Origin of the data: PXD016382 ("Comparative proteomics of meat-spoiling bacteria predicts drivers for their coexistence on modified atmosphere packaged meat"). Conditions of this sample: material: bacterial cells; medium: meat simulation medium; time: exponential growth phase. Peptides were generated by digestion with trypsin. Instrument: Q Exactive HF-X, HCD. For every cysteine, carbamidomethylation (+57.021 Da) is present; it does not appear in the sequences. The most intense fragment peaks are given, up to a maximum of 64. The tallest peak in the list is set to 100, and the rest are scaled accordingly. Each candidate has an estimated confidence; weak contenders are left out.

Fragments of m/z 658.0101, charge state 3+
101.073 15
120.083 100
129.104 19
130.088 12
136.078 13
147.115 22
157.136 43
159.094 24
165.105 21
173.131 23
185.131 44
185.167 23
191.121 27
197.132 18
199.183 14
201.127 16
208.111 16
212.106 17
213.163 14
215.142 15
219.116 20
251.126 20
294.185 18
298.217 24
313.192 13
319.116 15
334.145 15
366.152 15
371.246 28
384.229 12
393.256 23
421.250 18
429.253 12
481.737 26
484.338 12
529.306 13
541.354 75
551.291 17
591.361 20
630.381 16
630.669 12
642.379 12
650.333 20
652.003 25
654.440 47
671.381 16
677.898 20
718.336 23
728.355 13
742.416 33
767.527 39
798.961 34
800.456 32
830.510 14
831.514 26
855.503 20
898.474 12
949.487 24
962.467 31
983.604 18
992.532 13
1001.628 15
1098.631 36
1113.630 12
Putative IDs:
1. QPIVVTGWEPHWM(+15.99)FTK [fairly confident]
Mods: oxidation on M13 | Mass error: +18.8 ppm | Intensity explained: 25% | Bonds covered: 4 of 15 | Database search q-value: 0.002 | Residues whose order the peaks leave open: Q1-V5, T6-E9, P10-H11, W12-T15
Assignments: 101.073 -> a1; 120.083 -> Imm-F; 129.104 -> y1-H2O; 130.088 -> y1-NH3; 147.115 -> y1; 159.094 -> Imm-W; 208.111 -> b2-H2O; 421.250 -> b4-NH3; 481.737 -> y7++; 652.003 -> prec-H2O+++; 718.336 -> y11++; 728.355 -> y5; 898.474 -> y7-CH4SO; 962.467 -> y7; 992.532 -> b9-H2O